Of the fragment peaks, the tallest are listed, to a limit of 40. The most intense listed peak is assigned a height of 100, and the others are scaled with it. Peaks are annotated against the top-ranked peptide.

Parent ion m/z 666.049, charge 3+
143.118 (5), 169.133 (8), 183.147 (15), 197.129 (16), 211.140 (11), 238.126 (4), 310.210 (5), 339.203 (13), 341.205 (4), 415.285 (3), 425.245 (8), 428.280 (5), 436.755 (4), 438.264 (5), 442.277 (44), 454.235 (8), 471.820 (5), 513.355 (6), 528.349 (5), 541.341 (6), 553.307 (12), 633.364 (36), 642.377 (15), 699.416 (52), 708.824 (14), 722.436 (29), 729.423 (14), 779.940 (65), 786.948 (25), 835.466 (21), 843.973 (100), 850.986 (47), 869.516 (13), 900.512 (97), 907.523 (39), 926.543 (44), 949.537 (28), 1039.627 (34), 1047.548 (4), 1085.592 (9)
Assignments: a2+ = 169.133, b2+ = 197.129, b3+ = 310.210, int PLQ = 339.203, y7-H2O++ = 341.205, y4-NH3+ = 425.245, b4+ = 438.264, y4+ = 442.277, y5+ = 541.341, b5+ = 553.307, y7+ = 699.416, y14++ = 722.436, y15++ = 779.940, y16-NH3++ = 835.466, y16++ = 843.973, y9+ = 869.516, y17++ = 900.512, y10+ = 926.543, y11+ = 1039.627
Ranking:
  VPLQDVYK(+14.02)IGGIGTVPVGR(+14.02) | moderate
  VPLQD(+14.02)VYKIGGIGTVPVGR(+14.02) | very weak
The site of the modification is ambiguous.
Observed mass: 1995.125 Da

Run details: The sample: organism: Acanthamoeba castellanii; material: trophozoite cells; method: SDS-PAGE gel bands, nanoESI LC-MS/MS. Digestion: trypsin.